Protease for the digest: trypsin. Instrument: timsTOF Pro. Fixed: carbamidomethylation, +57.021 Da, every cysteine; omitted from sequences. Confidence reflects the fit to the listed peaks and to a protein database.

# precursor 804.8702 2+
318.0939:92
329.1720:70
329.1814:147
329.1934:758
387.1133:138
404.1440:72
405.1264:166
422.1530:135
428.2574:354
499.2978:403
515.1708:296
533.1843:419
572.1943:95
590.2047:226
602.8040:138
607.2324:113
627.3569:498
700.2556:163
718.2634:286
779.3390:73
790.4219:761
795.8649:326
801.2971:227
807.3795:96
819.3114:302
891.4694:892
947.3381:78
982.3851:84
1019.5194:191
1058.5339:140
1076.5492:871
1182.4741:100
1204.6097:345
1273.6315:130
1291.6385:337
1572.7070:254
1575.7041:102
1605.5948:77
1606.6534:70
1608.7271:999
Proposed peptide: DSDSQGQTYQAVGPR
Reliability: 99%
Chemical formula: C65H101N21O27; Matched intensity: 87%; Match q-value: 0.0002; Neutral mass: 1607.726 Da; Stretches of unproven order: D1-D3, G13-R15
Ion assignments:
329.1934  y3
428.2574  y4
499.2978  y5
627.3569  y6
790.4219  y7
891.4694  y8
1019.5194  y9
1076.5492  y10
1204.6097  y11
602.8040  y11²⁺
1291.6385  y12
318.0939  b3
405.1264  b4
533.1843  b5
590.2047  b6
718.2634  b7
819.3114  b8
1058.5339  y10-H2O
1273.6315  y12-H2O
387.1133  b4-H2O
515.1708  b5-H2O
572.1943  b6-H2O
700.2556  b7-H2O
801.2971  b8-H2O
795.8649  precursor-H2O²⁺
1608.7271  precursor